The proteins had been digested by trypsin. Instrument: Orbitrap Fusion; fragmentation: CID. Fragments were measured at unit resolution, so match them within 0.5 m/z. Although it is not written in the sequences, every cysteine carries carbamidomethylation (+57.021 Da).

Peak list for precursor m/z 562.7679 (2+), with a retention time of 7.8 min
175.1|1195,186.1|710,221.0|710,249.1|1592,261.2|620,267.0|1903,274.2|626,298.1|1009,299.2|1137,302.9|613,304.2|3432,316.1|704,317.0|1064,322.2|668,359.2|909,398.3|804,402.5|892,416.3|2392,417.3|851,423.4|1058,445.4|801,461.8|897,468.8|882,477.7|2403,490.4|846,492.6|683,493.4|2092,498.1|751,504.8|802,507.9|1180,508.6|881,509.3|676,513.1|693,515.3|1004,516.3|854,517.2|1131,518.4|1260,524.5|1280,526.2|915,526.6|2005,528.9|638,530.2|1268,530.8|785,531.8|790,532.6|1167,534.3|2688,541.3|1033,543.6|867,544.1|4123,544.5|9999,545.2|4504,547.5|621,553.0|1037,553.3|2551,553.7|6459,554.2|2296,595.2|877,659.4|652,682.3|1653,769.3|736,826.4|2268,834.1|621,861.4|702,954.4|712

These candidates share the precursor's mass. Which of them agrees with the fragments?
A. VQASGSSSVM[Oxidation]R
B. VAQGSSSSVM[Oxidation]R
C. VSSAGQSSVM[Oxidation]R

B, peptide VAQGSSSSVM[Oxidation]R.

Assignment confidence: 0.99
Ion assignments: y1 (175.1) | y2 (322.2) | y5 (595.2) | y6 (682.3) | y7 (769.3) | y8 (826.4) | y9 (954.4) | y9++ (477.7) | b3 (299.2) | b6 (530.2) | y2-H2O (304.2) | precursor-H2O++ (553.7)